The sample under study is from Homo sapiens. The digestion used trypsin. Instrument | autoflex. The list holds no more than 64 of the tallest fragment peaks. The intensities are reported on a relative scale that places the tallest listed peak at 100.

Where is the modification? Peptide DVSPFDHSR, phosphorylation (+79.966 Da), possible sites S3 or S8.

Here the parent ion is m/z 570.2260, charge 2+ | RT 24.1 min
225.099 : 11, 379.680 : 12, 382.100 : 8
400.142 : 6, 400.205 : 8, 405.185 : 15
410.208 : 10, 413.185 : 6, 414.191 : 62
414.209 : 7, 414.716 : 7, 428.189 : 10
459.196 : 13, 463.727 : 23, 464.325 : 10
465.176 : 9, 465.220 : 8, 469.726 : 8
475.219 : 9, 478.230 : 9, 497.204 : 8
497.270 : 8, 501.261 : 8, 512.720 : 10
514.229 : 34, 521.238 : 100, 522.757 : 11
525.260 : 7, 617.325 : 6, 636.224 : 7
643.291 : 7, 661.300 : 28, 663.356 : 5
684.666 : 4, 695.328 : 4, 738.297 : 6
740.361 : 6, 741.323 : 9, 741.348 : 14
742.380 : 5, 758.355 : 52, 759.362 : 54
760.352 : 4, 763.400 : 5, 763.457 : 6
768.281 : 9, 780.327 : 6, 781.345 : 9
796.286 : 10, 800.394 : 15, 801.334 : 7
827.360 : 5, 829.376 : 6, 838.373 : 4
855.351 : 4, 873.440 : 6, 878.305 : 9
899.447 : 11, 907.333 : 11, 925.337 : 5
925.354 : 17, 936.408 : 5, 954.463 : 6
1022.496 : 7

Modification at S3 explains y4+ at 514.229, y5+ at 661.300 and y6+ at 758.355; modification at S8 does not. S3 bears the modification, and the peptide is DVS[Phospho]PFDHSR.

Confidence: 0.99
Fragment assignments: 225.099 = internal HS, 379.680 = y6++, 382.100 = b3+, 414.191 = y7-H3PO4++, 463.727 = y8-H3PO4++, 497.204 = y4-NH3+, 512.720 = y8++, 514.229 = y4+, 521.238 = parent-H3PO4++, 643.291 = y5-H2O+, 661.300 = y5+, 741.323 = y6-NH3+, 758.355 = y6+, 780.327 = b7-H3PO4+, 878.305 = b7+, 907.333 = y7-H2O+, 925.354 = y7+